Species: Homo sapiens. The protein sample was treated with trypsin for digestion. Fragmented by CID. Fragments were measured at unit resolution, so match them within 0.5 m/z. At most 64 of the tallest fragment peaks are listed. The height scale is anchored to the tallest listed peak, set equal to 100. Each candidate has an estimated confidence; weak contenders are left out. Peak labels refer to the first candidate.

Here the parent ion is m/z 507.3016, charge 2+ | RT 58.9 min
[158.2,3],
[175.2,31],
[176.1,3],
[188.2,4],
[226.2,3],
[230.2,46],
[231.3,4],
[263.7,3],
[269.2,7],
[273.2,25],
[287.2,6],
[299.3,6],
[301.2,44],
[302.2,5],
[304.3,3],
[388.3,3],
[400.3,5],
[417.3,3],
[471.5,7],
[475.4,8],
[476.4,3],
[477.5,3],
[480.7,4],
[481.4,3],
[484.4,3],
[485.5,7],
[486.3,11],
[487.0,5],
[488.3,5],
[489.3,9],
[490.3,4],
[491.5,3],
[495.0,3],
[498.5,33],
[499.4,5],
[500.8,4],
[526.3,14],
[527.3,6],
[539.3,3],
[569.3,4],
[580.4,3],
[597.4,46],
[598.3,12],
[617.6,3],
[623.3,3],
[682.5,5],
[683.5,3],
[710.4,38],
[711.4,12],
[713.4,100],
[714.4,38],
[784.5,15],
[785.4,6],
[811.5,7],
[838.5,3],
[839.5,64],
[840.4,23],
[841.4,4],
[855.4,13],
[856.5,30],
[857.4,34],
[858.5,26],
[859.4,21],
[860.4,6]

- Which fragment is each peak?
  y1 +R 175.2 | y2 +E 304.3 | y3 +L 417.3 | y4 +A 488.3 | y6 +PQ 713.4 | b1 +(+229.16)-A 301.2 | b3 +PQ 526.3 | b4 +A 597.4 | b5 +L 710.4 | b6 +E 839.5 | y1-NH3 158.2 | y2-NH3 287.2 | y3-NH3 400.3 | b4-NH3 580.4 | a1 273.2 | a4 569.3 | a6 811.5 | precursor-H2O++ 498.5 | b3 iso1 527.3 | b5 iso1 711.4 | y6 iso1 714.4 | b6 iso1 840.4

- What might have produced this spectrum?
  (+229.16)-APQALER
Certainty: 95%

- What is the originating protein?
  Interferon regulatory factor 2-binding protein 2 (IRF2BP2, Q7Z5L9), residues 110 to 116.